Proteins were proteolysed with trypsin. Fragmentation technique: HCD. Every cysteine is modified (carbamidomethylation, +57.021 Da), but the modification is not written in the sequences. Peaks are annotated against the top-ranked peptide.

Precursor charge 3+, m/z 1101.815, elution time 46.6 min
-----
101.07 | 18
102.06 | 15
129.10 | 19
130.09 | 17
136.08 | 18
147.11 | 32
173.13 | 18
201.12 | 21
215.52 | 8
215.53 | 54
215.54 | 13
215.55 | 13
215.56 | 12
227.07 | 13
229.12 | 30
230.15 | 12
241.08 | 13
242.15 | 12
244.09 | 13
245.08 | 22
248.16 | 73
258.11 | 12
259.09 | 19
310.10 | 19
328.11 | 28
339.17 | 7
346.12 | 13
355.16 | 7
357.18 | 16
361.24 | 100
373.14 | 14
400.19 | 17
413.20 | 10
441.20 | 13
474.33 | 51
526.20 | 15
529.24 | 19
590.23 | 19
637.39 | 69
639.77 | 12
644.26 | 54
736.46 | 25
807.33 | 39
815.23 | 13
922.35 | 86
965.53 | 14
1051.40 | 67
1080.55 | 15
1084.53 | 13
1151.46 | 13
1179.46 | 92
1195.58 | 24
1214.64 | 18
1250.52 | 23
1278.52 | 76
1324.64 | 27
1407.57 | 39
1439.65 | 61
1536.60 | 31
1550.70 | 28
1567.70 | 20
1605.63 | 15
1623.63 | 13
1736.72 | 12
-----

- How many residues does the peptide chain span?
  Peptide length = 27 residues.

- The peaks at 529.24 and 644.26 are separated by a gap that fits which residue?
  It works out to 115.02, which fits aspartate (D) (residue mass 115.03).

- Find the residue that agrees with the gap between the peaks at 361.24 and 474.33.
  They sit 113.09 apart, and that matches leucine or isoleucine (L/I) (residue mass 113.08).

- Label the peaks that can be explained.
  101.07 = Imm-Q; 102.06 = Imm-E; 129.10 = y1-H2O; 130.09 = y1-NH3; 136.08 = Imm-Y; 147.11 = y1; 173.13 = SL-CO internal; 201.12 = SL internal; 227.07 = DE-H2O internal; 229.12 = VE internal; 230.15 = y2-H2O; 241.08 = EE-H2O internal; 242.15 = LQ internal; 244.09 = QD internal; 245.08 = DE internal; 248.16 = y2; 258.11 = EQ internal; 259.09 = EE internal; 328.11 = EES-H2O internal; 339.17 = EQV-H2O internal; 346.12 = EES internal; 357.18 = EQV internal; 361.24 = y3; 373.14 = QDE internal; 400.19 = b3; 474.33 = y4; 526.20 = b8++; 529.24 = b4; 590.23 = b9++; 637.39 = y5; 639.77 = b10++; 644.26 = b5; 736.46 = y6; 807.33 = b6; 922.35 = b7; 965.53 = y8; 1051.40 = b8; 1080.55 = y9; 1151.46 = a9; 1179.46 = b9; 1195.58 = y10; 1250.52 = a10; 1278.52 = b10; 1324.64 = y11; 1407.57 = b11; 1439.65 = y12; 1536.60 = b12; 1550.70 = y13-NH3; 1567.70 = y13; 1605.63 = b13-H2O; 1623.63 = b13; 1736.72 = b14

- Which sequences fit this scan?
  RQDEDYDEQVEESLQDEDDNDVYILTK
Reliability: 0.99
Runners-up: -

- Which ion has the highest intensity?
  What appears at m/z 361.24 is y3, namely the last 3 residues (LTK), charge 1+.

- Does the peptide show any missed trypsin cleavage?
  1, located after R1.

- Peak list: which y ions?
  y1, y2, y3, y4, y5, y6, y8, y9, y10, y11, y12 and y13.

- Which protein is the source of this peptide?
  Importin-5 (IPO5, O00410, Homo sapiens), residues 815 to 841.